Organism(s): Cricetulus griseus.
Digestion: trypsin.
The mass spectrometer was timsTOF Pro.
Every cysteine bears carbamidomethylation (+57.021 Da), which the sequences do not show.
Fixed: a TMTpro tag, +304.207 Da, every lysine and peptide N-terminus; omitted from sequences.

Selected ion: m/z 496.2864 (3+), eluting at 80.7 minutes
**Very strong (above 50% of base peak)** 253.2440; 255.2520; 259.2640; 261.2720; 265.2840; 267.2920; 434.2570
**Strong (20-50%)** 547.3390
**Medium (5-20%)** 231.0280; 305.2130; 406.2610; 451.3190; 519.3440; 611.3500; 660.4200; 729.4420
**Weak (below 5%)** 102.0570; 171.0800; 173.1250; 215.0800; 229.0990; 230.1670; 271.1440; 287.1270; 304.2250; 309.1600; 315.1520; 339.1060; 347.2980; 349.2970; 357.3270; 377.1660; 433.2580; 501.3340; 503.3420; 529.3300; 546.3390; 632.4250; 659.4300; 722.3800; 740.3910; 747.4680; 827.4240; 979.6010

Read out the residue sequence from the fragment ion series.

Precursor (3+) at m/z 496.2864: neutral mass 1485.837 Da.

y-ion ladder, read starting at the C-terminus, from H2O plus a proton (19.018):
y1 451.3190: +432.3012 = K(+304.21)
y2 611.3500: +160.0310 = C(+57.02)
y3 740.3910: +129.0410 = E
y4 827.4240: +87.0330 = S
From the last y ion to the whole peptide (MH+): 659.42 = a gap, left open

Stepping through the b ions from the N-terminus, beginning from a proton (1.007):
b1 434.2570: +433.2497 = E with the terminal +304.21
b2 547.3390: +113.0820 = L/I
b3 660.4200: +113.0810 = L/I

The peptide comes out as EIISECK, calculated mass 1485.836 Da. Caveat: nothing in these steps tells L from I.

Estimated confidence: 0.99
Annotated peaks: 305.21: tag ion | 406.26: a1 | 434.26: b1 | 451.32: y1 | 519.34: a2 | 529.33: b2-18 | 547.34: b2 | 611.35: y2 | 632.43: a3 | 660.42: b3 | 722.38: y3-18 | 729.44: b4-18 | 740.39: y3 | 827.42: y4